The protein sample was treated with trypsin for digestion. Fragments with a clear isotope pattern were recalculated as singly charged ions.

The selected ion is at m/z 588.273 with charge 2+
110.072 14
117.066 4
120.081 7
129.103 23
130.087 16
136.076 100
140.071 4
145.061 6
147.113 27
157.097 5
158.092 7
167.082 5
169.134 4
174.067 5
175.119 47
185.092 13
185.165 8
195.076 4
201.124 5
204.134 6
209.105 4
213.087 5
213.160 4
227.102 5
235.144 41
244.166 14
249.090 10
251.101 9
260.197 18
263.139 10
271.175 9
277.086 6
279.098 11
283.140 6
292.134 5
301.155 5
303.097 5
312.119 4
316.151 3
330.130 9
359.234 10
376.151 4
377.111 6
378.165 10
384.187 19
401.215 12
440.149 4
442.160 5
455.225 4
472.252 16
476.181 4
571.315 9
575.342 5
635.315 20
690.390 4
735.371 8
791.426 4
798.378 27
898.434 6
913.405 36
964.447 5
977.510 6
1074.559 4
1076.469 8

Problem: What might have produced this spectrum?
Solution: VYDYYAPER
Estimated probability: 0.99

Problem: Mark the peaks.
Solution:
136.076: Y immonium
158.092: y(1)-17
175.119: y(1)
227.102: int. PE
235.144: a(2)
251.101: int. YD-28
263.139: b(2)
279.098: int. YD
378.165: b(3)
384.187: y(3)-17
401.215: y(3)
442.160: int. YDY
455.225: y(4)-17
472.252: y(4)
635.315: y(5)
798.378: y(6)
913.405: y(7)
1076.469: y(8)